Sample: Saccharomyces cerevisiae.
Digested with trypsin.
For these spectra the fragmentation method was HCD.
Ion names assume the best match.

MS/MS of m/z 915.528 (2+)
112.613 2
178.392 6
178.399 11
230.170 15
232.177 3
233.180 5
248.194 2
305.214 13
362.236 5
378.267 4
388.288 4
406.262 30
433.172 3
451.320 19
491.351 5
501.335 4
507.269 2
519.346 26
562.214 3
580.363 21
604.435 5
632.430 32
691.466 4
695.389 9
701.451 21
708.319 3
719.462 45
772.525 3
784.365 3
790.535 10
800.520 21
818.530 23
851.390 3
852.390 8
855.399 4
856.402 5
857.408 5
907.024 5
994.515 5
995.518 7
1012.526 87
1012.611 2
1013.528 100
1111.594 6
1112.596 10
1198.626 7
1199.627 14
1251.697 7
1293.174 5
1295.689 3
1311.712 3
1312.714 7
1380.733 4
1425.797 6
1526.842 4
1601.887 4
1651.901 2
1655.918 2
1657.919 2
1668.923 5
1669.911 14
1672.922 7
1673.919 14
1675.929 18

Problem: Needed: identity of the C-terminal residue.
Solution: Lysine, symbol K.

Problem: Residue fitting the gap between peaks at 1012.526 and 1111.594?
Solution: Measured gap 99.068 versus residue mass 99.068: a match to valine (V).

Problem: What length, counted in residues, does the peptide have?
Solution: It contains 11 residues.

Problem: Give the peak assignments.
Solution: y1 = 451.320, y2 = 580.363, y3 = 695.389, y6 = 1012.526, y7 = 1111.594, y8 = 1198.626, y9 = 1311.712, b1 = 406.262, b2 = 519.346, b3 = 632.430, b4 = 719.462, b5 = 818.530, y6-H2O = 994.515, b2-H2O = 501.335, b4-H2O = 701.451, b5-H2O = 800.520, a1 = 378.267, a2 = 491.351, a3 = 604.435, a4 = 691.466, a5 = 790.535, p-NH3++ = 907.024, int. PGYD = 433.172, int. PGYDE = 562.214, cleaved tag = 305.214, y6 iso1 = 1013.528

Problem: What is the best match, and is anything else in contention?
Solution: (+304.21)-TLLSVPGYDEK(+304.21) (confidence 99%)

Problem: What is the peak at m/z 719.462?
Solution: Ion b4 is the peak at m/z 719.462: the first 4 residues (TLLS), charge 1+.

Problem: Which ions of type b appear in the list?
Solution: b1, b2, b3, b4 and b5.